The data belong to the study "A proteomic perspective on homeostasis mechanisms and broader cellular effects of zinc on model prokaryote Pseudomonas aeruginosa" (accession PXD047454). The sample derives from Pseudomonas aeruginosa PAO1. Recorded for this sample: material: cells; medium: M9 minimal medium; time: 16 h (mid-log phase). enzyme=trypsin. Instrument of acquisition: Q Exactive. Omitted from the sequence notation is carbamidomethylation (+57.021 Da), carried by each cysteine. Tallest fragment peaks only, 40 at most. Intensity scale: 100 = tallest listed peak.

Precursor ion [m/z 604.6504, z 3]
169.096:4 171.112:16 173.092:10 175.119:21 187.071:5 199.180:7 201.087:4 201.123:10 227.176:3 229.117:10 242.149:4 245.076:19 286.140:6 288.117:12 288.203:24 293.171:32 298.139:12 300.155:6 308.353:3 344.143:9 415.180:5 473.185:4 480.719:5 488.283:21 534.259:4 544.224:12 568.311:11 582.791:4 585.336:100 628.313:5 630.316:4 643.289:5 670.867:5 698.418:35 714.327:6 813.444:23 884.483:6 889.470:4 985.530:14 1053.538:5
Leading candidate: AVDEVEALTADLPAELR
Probability: 0.99
PTMs: none
Precursor error: -1.0 ppm
Matched intensity: 87%
Bond coverage: 13 of 16
Source protein: ATP phosphoribosyltransferase regulatory subunit (hisZ, Q9HUM5)
Location: 194-210
Neutral mass: 1810.929 Da
Order not shown by the fragments: A1-V2, V5-E6, A14-E15
Peak identities: 585.336 -> y5, 698.418 -> y6, 293.171 -> y5++, 288.203 -> y2, 813.444 -> y7, 488.283 -> y4, 175.119 -> y1, 245.076 -> DE internal, 171.112 -> b2, 985.530 -> y9, 298.139 -> PAE internal, 288.117 -> TAD internal, 568.311 -> y5-NH3, 173.092 -> TA internal, 201.123 -> EV-CO internal, 229.117 -> EV internal, 344.143 -> VDE internal, 286.140 -> b3, 300.155 -> VEA internal, 714.327 -> b7, 884.483 -> y8, 643.289 -> b6, 415.180 -> b4, 187.071 -> AD internal, 169.096 -> PA internal, 201.087 -> EA internal, 473.185 -> DEVE internal